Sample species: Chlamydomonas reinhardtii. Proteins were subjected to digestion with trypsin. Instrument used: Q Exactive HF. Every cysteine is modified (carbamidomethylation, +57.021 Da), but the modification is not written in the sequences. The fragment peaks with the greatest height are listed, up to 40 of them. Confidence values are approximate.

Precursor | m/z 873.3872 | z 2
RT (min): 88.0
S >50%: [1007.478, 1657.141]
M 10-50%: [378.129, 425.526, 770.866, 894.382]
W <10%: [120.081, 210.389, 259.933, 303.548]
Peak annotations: 894.382 [y7] | 1007.478 [y8] | 378.129 [b3] | 120.081 [imm(F)]
What it could be:
1) DDFFDVISCETLER: weak, 60%